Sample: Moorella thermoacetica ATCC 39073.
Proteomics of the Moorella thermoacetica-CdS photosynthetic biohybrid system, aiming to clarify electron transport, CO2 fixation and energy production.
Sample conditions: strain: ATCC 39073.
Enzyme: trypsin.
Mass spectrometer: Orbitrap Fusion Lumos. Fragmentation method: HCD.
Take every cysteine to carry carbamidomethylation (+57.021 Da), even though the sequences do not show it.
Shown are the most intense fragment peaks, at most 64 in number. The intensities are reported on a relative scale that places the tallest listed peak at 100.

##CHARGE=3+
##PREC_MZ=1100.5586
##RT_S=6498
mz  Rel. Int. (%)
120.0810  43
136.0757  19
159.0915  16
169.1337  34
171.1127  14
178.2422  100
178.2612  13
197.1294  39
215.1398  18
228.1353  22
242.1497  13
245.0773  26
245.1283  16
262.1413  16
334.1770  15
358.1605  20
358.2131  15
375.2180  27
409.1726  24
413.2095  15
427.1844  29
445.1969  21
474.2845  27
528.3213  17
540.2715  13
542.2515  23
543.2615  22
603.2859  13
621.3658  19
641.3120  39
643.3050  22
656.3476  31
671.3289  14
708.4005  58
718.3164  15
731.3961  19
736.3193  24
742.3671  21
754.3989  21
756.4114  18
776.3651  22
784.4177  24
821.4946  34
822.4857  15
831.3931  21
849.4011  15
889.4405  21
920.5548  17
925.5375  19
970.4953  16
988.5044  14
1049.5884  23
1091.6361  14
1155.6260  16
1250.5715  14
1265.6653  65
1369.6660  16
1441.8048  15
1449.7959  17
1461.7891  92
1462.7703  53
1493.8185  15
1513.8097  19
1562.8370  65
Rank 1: EDISYQITDQGLNFITPVSEEVISFVLDK
Confidence: secure, 99%
Mods: none
Chemical formula: C149H231N33O51
Calculated monoisotopic mass: 3298.6497 Da
Matched intensity: 59%
Cleavages seen: 16 of 28
Protein: Uncharacterized protein (Moth_0366, Q2RLI9)
Species: Moorella thermoacetica
Residues whose order the peaks leave open: E1-D2, Y5-Q6, T8-G11, L12-I15, P17-V18, S19-E20, V22-I23, D28-K29
Peak identities: 120.08 F immonium; 136.08 Y immonium; 169.13 PV-28 internal; 171.11 GL internal; 197.13 PV internal; 215.14 IT internal; 228.14 LN internal; 242.15 QI internal; 245.08 b2; 262.14 y2; 334.18 SFV internal; 358.16 b3; 375.22 y3; 427.18 b4-18; 445.20 b4; 474.28 y4; 542.25 PVSEE internal; 621.37 y5; 641.31 PVSEEV internal; 708.40 y6; 718.32 b6-18; 731.40 y13^2; 736.32 b6; 831.39 b7-18; 849.40 b7; 920.55 y8; 1049.59 y9; 1250.57 b11; 1265.67 y11; 1461.79 y13; 1462.77 y26-18^2; 1562.84 y14